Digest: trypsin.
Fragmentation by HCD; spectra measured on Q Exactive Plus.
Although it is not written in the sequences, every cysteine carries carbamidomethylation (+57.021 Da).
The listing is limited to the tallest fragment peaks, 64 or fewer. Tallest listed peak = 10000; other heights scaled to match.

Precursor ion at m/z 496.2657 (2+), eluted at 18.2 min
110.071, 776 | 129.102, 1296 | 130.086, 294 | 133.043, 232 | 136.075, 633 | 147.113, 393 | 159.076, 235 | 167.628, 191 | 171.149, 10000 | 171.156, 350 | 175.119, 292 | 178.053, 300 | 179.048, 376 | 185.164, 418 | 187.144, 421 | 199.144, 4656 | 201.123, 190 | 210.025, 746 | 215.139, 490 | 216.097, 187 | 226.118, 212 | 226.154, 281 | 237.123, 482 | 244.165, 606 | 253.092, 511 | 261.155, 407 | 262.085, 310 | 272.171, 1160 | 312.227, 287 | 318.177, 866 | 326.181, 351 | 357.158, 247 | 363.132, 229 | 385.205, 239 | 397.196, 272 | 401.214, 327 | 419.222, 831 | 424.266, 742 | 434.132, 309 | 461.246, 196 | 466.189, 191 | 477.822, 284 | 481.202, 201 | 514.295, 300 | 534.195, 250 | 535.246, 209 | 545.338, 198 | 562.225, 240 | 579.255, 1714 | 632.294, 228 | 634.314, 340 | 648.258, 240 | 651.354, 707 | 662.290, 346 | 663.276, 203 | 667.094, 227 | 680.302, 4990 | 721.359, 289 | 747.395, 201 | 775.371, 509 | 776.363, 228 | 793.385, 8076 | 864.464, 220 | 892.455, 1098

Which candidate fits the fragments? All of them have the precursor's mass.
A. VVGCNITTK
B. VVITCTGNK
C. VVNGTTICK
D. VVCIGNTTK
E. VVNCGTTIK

B, namely VVITCTGNK.

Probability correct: 0.99
What each peak is:
y1: 147.113
y2: 261.155
y3: 318.177
y4: 419.222
y5: 579.255
y6: 680.302
y7: 793.385
y7^2: 397.196
y8: 892.455
b2: 199.144
b3: 312.227
y1-H2O: 129.102
y1-NH3: 130.086
y4-H2O: 401.214
y5-NH3: 562.225
y6-H2O: 662.290
y6-NH3: 663.276
y7-H2O: 775.371
y7-NH3: 776.363
a2: 171.149
internal TG: 159.076
internal IT-CO: 187.144
internal IT: 215.139
internal TC: 262.085
internal TCT: 363.132
immonium C(cam): 133.043